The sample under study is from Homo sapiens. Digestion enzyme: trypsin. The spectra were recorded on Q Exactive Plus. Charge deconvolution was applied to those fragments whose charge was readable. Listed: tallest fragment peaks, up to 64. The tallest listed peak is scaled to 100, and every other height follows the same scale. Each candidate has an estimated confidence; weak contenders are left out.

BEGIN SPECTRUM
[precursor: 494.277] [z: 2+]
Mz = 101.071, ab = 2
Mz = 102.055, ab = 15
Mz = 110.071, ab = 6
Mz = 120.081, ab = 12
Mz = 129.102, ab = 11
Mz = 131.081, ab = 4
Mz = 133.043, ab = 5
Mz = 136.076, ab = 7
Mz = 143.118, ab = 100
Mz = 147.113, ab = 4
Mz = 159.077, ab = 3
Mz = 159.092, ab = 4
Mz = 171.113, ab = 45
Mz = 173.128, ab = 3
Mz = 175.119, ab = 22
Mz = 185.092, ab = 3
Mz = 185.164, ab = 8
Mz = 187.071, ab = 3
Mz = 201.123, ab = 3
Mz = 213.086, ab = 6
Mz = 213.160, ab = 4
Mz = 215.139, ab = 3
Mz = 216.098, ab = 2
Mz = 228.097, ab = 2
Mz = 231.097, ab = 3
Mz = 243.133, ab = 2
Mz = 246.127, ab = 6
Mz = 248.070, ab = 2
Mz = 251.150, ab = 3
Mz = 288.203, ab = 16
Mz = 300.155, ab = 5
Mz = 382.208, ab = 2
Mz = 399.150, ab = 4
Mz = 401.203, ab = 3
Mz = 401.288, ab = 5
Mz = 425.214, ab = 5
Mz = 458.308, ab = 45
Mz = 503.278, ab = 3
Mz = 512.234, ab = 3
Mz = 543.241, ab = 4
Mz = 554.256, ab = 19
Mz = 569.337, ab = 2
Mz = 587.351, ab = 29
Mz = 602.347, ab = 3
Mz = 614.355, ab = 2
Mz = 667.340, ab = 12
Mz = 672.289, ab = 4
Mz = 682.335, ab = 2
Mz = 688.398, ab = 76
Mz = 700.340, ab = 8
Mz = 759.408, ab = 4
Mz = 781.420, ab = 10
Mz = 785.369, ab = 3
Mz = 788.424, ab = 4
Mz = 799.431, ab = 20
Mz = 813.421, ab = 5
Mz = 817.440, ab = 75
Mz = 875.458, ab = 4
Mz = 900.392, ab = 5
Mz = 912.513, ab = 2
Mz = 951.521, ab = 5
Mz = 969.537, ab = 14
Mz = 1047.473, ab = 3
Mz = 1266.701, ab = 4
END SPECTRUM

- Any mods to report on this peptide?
  Modifications to report: none.

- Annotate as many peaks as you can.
  y1 175.119; y2 288.203; y3 401.288; y4 458.308; y5 587.351; y6 688.398; y7 817.440; b2 171.113; b3 300.155; b4 401.203; y5-H2O 569.337; y7-H2O 799.431; y8-H2O 912.513; b5-H2O 512.234; b7-H2O 682.335; a2 143.118; internal EG-CO 159.077; internal EG 187.071; internal ET-H2O 213.086; internal LE-CO 215.139; internal ET 231.097; internal LE 243.133; E immonium 102.055

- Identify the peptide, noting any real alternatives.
  GLETEGLLR (confidence 99%)

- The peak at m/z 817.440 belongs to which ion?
  What appears at m/z 817.440 is y7, namely the last 7 residues (ETEGLLR), charge 1+.

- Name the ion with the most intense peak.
  m/z 143.118 is a2: the first 2 residues (GL), charge 1+, minus CO.

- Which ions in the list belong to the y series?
  y1, y2, y3, y4, y5, y6 and y7.

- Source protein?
  Rho GTPase-activating protein 18 (ARHGAP18, Q8N392), residues 357 to 365.